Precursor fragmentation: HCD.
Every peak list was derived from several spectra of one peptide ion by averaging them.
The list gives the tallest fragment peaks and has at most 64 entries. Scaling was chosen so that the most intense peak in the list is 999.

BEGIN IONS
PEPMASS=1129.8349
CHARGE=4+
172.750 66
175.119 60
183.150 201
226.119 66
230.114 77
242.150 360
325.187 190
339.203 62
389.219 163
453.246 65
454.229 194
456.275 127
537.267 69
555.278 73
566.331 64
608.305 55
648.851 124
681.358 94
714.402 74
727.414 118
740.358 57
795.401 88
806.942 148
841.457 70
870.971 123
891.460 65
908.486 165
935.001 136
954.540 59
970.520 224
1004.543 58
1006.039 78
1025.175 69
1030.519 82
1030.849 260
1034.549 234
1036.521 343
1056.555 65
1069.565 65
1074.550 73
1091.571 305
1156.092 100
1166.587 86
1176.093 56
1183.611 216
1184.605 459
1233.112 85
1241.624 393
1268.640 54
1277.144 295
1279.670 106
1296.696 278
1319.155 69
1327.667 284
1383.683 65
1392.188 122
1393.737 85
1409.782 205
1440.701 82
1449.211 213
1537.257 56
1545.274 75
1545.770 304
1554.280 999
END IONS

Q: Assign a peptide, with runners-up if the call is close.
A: LQFPQLNLDNLIPLNETANGENGAAQQGQSQSTLPRPVISSR - confident

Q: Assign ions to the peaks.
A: 1554.280 y30^2+; 1184.605 y23^2+; 1241.624 y24^2+; 242.150 b2; 1036.521 y30^3+; 1091.571 y21^2+; 1545.770 y30-NH3^2+; 1277.144 y25^2+; 1327.667 y26^2+; 1296.696 b11; 1034.549 y20^2+; 970.520 y18^2+; 1183.611 b10; 1449.211 y28^2+; 1409.782 b12; 454.229 internal PLNE; 325.187 internal PLN; 389.219 b3; 806.942 y15^2+; 935.001 y17^2+; 456.275 y8^2+; 870.971 y16^2+; 1392.188 y27^2+; 727.414 b6; 1279.670 b11-NH3; 1156.092 y22^2+; 681.358 internal PQLNLD; 1166.587 b10-NH3; 1233.112 y24-NH3^2+; 1440.701 y28-NH3^2+; 1006.039 y19^2+; 1545.274 y30-H2O^2+; 714.402 y13^2+; 555.278 internal PLNET; 841.457 b7; 1319.155 y26-NH3^2+; 226.119 internal PQ; 453.246 internal PQLN; 1069.565 b9; 1383.683 y27-NH3^2+; 566.331 internal PQLNL; 339.203 internal PQL; 175.119 y1; 954.540 b8; 1176.093 y23-NH3^2+; 1268.640 y25-NH3^2+